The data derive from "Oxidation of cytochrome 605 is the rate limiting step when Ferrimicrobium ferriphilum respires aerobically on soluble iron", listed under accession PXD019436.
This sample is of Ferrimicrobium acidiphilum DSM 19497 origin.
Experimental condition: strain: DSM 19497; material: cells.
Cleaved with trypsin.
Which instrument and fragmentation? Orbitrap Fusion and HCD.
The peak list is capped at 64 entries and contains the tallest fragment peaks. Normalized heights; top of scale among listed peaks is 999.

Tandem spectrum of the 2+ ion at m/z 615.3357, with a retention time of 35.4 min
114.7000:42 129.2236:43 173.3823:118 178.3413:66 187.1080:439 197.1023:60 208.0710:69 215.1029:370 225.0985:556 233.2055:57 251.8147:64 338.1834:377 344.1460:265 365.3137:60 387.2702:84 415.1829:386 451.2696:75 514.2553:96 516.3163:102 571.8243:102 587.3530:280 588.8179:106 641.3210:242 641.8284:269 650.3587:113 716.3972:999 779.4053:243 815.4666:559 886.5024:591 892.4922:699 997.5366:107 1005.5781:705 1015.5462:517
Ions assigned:
650.3587	y5
779.4053	y6 +E
892.4922	y7 +L
1005.5781	y8 +L
571.8243	y9++ +H
225.0985	b2 +SH
338.1834	b3 +L
451.2696	b4 +L
197.1023	a2
Best hit: SHLLEYLAQR
Certainty: 0.99
Mods: none; Molecular formula: C55H88N16O16; Intensity explained: 33%; Order not fixed by the main ion series: Y6-R10